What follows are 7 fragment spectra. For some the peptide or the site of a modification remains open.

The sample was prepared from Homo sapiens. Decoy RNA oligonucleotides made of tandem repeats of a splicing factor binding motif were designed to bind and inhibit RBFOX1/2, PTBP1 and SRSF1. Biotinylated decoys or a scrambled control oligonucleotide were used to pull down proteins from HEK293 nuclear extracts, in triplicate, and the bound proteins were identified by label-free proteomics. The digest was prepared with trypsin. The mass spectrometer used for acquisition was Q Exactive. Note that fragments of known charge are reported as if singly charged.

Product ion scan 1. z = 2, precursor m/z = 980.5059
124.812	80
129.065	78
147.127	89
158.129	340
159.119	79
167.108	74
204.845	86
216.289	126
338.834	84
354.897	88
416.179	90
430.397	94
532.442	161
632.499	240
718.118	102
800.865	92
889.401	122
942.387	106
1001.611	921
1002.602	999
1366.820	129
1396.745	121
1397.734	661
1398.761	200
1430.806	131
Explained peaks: none made
Sequences that fit: unassigned

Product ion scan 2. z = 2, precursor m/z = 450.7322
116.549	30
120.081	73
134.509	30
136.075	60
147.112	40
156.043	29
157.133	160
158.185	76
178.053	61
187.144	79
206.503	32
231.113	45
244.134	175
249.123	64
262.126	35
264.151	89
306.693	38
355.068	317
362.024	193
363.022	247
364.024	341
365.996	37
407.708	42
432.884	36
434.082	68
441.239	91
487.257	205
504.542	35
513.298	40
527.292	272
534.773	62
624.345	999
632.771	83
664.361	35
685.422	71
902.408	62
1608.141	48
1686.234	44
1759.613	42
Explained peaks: none made
Sequences that fit: no reliable match

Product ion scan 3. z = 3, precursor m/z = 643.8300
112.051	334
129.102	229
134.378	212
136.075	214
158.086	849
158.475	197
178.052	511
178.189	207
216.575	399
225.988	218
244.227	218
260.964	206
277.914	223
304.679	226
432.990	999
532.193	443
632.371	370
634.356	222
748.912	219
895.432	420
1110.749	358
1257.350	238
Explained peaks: none made
Sequences that fit: unknown

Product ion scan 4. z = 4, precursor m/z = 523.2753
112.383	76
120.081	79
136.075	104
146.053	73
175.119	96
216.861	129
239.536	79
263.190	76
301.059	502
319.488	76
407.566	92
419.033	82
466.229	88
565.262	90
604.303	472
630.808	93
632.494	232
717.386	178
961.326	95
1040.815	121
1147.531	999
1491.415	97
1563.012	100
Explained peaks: 175.119 (y1), 604.303 (y5), 717.386 (y6), 466.229 (b8^2), 1147.531 (b10), 630.808 (b11^2), 565.262 (b10-H2O^2)
Sequences that fit:
#1 C[Carbamidomethyl]QHAAHIISELILTAQER (0.90)
Modified residues: carbamidomethylation on C1
Calculated monoisotopic mass: 2089.0739 Da
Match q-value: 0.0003
Source protein: Far upstream element-binding protein 3 (FUBP3, Q96I24)

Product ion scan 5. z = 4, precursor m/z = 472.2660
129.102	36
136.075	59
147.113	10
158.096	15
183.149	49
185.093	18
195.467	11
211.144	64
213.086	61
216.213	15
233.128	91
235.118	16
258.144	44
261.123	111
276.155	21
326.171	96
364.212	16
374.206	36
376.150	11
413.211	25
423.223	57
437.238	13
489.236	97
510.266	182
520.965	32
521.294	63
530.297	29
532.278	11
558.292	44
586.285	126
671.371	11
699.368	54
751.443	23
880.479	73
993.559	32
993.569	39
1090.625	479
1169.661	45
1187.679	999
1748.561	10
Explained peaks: 147.113 (y1), 276.155 (y2), 413.211 (y3), 510.266 (y4), 751.443 (y6), 880.479 (y7), 993.569 (y8), 1090.625 (y9), 364.212 (y9^3), 1187.679 (y10), 520.965 (y13^3), 213.086 (b2), 326.171 (b3), 423.223 (b4), 586.285 (b5), 699.368 (b6), 129.102 (y1-H2O), 258.144 (y2-H2O), 1169.661 (y10-H2O), 185.093 (a2), 558.292 (a5), 671.371 (a6), 183.149 (internal PI-CO), 211.144 (internal PI), 233.128 (internal PY-CO), 235.118 (internal PH), 261.123 (internal PY), 374.206 (internal IPY), 437.238 (internal PPLE), 136.075 (immonium Y)
Sequences that fit:
#1 DPIPYLPPLEKLPHEK (0.99)
Modified residues: none
Calculated monoisotopic mass: 1885.0349 Da
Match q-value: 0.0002
Source protein: U1 small nuclear ribonucleoprotein 70 kDa (SNRNP70, P08621)

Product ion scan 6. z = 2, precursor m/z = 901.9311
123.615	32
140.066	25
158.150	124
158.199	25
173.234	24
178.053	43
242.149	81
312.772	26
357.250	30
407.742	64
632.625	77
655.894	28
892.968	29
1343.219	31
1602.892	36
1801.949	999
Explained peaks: 357.250 (y3), 242.149 (b2)
Sequences that fit:
#1 IQFENNEDQDVNPLK (0.60)
#2 another sequence or form (0.40)

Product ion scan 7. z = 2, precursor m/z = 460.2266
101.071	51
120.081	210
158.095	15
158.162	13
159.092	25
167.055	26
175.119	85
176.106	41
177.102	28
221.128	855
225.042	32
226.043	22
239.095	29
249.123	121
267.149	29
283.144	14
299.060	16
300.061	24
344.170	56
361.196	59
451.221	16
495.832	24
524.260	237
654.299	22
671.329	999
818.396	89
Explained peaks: 175.119 (y1), 671.329 (y5), 818.396 (y6), 249.123 (b2), 158.095 (y1-NH3), 654.299 (y5-NH3), 221.128 (a2), 451.221 (prec-H2O^2), 120.081 (immonium F)
Sequences that fit:
#1 TFMDHLR (0.45)
#2 another sequence or form (0.55)